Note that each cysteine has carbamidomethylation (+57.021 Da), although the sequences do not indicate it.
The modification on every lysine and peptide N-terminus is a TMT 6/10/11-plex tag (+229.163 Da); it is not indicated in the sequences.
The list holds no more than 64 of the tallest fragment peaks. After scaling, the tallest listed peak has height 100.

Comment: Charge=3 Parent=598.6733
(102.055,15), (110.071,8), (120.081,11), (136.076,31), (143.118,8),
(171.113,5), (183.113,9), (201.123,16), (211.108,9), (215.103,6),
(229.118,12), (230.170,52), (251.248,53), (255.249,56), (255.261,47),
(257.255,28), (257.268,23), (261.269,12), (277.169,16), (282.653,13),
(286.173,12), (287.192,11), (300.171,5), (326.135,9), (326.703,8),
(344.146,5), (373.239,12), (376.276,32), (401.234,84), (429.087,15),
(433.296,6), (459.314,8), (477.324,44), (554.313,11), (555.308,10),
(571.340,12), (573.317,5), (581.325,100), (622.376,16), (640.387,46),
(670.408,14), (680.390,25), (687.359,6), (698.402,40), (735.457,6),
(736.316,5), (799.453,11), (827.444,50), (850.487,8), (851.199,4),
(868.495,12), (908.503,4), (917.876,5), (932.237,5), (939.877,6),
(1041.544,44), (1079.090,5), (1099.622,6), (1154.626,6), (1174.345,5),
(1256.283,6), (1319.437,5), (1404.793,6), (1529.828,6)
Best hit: GNPTVEVDLYTK [confident, 99%]
Chemical formula: C75[13C]8H134N16[15N]2O25; Precursor mass error: +0.2 ppm; Matched intensity: 63%; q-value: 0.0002; Measured neutral mass: 1792.998 Da
Peak assignments:
(102.055,15) (immonium E), (110.071,8) (?), (120.081,11) (?), (136.076,31) (immonium Y), (143.118,8) (?),
(171.113,5) (?), (183.113,9) (internal TV-H2O), (201.123,16) (internal TV), (211.108,9) (internal VE-H2O), (215.103,6) (internal VD),
(229.118,12) (internal VE), (230.170,52) (intact tag), (251.248,53) (?), (255.249,56) (?), (255.261,47) (?),
(257.255,28) (?), (257.268,23) (?), (261.269,12) (?), (277.169,16) (?), (282.653,13) (?),
(286.173,12) (?), (287.192,11) (b1), (300.171,5) (?), (326.135,9) (internal EVD-H2O), (326.703,8) (?),
(344.146,5) (internal EVD), (373.239,12) (a2), (376.276,32) (y1), (401.234,84) (b2), (429.087,15) (?),
(433.296,6) (?), (459.314,8) (y2-H2O), (477.324,44) (y2), (554.313,11) (?), (555.308,10) (?),
(571.340,12) (?), (573.317,5) (?), (581.325,100) (b4-H2O), (622.376,16) (y3-H2O), (640.387,46) (y3),
(670.408,14) (a5), (680.390,25) (b5-H2O), (687.359,6) (?), (698.402,40) (b5), (735.457,6) (y4-H2O),
(736.316,5) (?), (799.453,11) (a6), (827.444,50) (b6), (850.487,8) (y5-H2O), (851.199,4) (?),
(868.495,12) (y5), (908.503,4) (b7-H2O), (917.876,5) (?), (932.237,5) (?), (939.877,6) (?),
(1041.544,44) (b8), (1079.090,5) (?), (1099.622,6) (?), (1154.626,6) (b9), (1174.345,5) (?),
(1256.283,6) (?), (1319.437,5) (?), (1404.793,6) (?), (1529.828,6) (?)

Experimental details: This sample is of Cyprinodon variegatus origin. The sample: run type: fraction series; material: liver; sex: male; TMT mix: 5 ethinyl estradiol 100 ng/L pools and 5 solvent control (DMSO) pools; time: 7 days exposure. Proteolysis: trypsin. The spectra were recorded on LTQ Orbitrap Elite.